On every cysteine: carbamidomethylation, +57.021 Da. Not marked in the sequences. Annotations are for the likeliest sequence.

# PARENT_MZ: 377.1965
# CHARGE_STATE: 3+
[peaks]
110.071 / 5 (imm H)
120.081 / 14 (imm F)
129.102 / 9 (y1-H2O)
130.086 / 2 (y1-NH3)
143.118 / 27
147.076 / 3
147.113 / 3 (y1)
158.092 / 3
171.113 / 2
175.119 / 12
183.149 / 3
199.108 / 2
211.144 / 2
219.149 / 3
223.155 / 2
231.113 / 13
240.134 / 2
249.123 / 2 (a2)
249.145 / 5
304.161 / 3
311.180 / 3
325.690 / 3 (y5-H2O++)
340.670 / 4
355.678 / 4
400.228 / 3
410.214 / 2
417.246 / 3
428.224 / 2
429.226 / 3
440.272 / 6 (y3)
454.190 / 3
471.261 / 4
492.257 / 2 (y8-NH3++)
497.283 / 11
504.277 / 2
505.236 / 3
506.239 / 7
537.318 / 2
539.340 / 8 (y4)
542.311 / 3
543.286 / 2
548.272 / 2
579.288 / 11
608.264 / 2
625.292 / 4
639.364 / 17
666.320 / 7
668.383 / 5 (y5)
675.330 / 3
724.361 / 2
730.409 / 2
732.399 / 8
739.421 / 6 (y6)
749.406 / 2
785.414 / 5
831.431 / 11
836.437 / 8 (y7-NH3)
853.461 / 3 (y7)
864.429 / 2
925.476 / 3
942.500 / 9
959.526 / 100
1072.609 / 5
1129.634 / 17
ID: EFNAEVHRK
Match probability: 99%
Modified residues: none
Elemental formula: C49H76N16O15
Calculated mass: 1128.5676 Da
Precursor mass error: +0.1 ppm
Bonds covered: 6 of 8
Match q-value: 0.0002
Protein: Large ribosomal subunit protein uL18 (RPL5, P46777)
Location: 189-197
Species: Homo sapiens
Observed mass: 1128.568 Da

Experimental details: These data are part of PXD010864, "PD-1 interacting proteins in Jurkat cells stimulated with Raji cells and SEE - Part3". The sample was obtained from Homo sapiens. Sample conditions: strain: Jurkat T cells with Raji B cells; material: cell lysate; extract: Strep-Tactin affinity purification of PD-1 complexes. Digestion of the proteins employed trypsin. Acquisition instrument: Orbitrap Fusion Lumos. These are deconvoluted peaks, so an ion of higher charge, the precursor included, can appear at its 1+ m/z.